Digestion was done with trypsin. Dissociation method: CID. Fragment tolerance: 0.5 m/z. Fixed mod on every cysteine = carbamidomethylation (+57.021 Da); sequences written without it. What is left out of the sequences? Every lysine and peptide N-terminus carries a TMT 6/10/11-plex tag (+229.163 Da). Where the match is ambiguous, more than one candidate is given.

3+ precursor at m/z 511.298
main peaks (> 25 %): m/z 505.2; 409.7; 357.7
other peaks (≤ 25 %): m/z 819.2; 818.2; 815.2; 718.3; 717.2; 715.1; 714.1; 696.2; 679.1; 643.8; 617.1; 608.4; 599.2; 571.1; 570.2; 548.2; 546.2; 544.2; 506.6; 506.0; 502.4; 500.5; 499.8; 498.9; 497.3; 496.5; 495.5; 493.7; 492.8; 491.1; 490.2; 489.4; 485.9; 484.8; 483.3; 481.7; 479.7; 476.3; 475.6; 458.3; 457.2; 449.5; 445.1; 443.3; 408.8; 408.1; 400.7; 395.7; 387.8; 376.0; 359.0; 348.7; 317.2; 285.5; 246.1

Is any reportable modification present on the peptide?
Modifications to report: none.

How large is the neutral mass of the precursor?
The expression (m/z − 1.00728) × 3 evaluates to 1530.872 Da.

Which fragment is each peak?
546.2 [y5] | 714.1 [y7] | 357.7 [y7^2+] | 815.2 [y8] | 408.1 [y8^2+] | 481.7 [y9^2+] | 570.2 [b3] | 717.2 [b4] | 818.2 [b5] | 409.7 [b5^2+] | 493.7 [b7^2+] | 544.2 [b8^2+] | 643.8 [b10^2+] | 696.2 [y7-H2O] | 505.2 [parent-H2O^3+] | 571.1 [b3 iso1] | 715.1 [y7 iso1] | 718.3 [b4 iso1] | 819.2 [b5 iso1]

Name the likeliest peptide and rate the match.
QVLFTPATQAAR (prob. 0.99)

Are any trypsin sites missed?
None.

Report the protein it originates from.
E3 ubiquitin-protein ligase UBR4 (Ubr4, A2AN08), residues 4128 to 4139.

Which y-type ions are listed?
y5, y7, y8 and y9.